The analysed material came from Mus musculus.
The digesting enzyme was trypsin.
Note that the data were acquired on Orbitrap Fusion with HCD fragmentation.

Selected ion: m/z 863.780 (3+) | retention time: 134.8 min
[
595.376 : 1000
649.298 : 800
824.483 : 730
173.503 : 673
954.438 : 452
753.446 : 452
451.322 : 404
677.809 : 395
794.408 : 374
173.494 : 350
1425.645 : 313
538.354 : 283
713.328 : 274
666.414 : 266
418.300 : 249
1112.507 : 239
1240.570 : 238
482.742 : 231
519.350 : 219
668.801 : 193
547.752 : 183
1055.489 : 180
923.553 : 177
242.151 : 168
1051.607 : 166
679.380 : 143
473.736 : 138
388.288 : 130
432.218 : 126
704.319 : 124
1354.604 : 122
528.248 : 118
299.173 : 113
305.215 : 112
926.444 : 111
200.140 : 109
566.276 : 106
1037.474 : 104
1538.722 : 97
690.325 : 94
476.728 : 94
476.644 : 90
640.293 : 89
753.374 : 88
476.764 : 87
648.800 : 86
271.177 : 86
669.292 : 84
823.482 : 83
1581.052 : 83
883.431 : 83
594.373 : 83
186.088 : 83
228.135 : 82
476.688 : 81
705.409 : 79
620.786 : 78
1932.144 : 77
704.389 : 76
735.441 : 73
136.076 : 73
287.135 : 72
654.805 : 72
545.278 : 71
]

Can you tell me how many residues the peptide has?
Length: 20 residues.

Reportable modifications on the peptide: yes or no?
Yep: a TMTpro tag on the N-terminus, carbamidomethylation on C3, carbamidomethylation on C5 and a TMTpro tag on K20.

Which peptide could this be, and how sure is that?
(tmtpro)-LTC(cam)DC(cam)TGQGGAIQVASAGSK(tmtpro) (prob. 99%)

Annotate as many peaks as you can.
| m/z | ion |
|---|---|
| 595.38 | y3+ |
| 824.48 | y6+ |
| 954.44 | b5+ |
| 753.45 | y5+ |
| 451.32 | y1+ |
| 794.41 | b4+ |
| 1425.65 | b11+ |
| 538.35 | y2+ |
| 666.41 | y4+ |
| 418.30 | b1+ |
| 1112.51 | b7+ |
| 1240.57 | b8+ |
| 519.35 | b2+ |
| 1055.49 | b6+ |
| 923.55 | y7+ |
| 242.15 | int(IQ) |
| 1051.61 | y8+ |
| 679.38 | b3+ |
| 1354.60 | b10+ |
| 299.17 | int(QVA) |
| 305.22 | tag ion |
| 926.44 | a5+ |
| 200.14 | int(QV-CO) |
| 1037.47 | b6-H2O+ |
| 1538.72 | b12+ |
| 186.09 | int(GQ) |
| 228.14 | int(QV) |
| 735.44 | y5-H2O+ |
| 287.14 | int(TGQ) |

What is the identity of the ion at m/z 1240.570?
Ion b8+ is the peak at m/z 1240.570: the first 8 residues (LTCDCTGQ), charge 1+.

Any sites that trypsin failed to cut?
None present.